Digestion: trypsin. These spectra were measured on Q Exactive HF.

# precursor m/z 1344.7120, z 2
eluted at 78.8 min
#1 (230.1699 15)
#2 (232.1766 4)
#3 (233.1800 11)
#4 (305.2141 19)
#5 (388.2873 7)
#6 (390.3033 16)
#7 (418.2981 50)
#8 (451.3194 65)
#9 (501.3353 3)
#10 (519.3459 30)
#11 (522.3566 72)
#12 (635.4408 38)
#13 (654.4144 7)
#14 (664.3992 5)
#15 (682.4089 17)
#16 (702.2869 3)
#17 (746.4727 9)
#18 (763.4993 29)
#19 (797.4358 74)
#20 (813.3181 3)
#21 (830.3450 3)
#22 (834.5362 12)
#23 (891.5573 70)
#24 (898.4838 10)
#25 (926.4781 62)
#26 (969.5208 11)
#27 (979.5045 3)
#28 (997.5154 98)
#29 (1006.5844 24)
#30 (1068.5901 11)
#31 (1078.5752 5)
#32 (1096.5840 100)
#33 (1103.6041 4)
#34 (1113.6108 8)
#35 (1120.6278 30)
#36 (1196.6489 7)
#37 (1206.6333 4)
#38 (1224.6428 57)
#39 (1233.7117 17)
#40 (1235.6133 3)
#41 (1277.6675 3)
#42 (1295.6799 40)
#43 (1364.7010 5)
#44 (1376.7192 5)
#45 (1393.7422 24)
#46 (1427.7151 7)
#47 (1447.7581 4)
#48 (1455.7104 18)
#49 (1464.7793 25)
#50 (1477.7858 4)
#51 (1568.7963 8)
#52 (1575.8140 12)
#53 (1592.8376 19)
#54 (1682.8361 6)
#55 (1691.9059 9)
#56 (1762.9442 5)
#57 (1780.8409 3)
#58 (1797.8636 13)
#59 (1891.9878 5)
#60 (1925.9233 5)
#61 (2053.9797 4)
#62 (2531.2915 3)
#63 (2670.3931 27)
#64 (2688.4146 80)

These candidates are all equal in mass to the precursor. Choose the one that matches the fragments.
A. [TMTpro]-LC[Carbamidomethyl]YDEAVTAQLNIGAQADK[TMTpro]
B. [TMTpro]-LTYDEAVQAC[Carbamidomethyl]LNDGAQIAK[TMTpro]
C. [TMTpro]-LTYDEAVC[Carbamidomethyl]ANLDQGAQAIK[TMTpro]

(B)
Matches (b and y ions) = 8 for A, 30 for B and 19 for C.

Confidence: 0.99
Labelled peaks: y_1 (451.3194); y_2 (522.3566); y_3 (635.4408); y_4 (763.4993); y_5 (834.5362); y_6 (891.5573); y_7 (1006.5844); y_8 (1120.6278); y_9 (1233.7117); y_10 (1393.7422); y_11 (1464.7793); y_12 (1592.8376); y_13 (1691.9059); y_14 (1762.9442); y_15 (1891.9878); b_1 (418.2981); b_2 (519.3459); b_3 (682.4089); b_4 (797.4358); b_5 (926.4781); b_6 (997.5154); b_7 (1096.5840); b_8 (1224.6428); b_9 (1295.6799); b_10 (1455.7104); b_11 (1568.7963); b_12 (1682.8361); b_13 (1797.8636); b_15 (1925.9233); b_16 (2053.9797); y_4-17 (746.4727); y_8-17 (1103.6041); y_10-17 (1376.7192); y_11-17 (1447.7581); y_12-17 (1575.8140); b_2-18 (501.3353); b_3-18 (664.3992); b_6-18 (979.5045); b_7-18 (1078.5752); b_8-18 (1206.6333); b_9-18 (1277.6675); b_13-17 (1780.8409); a_1 (390.3033); a_3 (654.4144); a_5 (898.4838); a_6 (969.5208); a_7 (1068.5901); a_8 (1196.6489); a_10 (1427.7151); prec (2688.4146); tag ion (305.2141)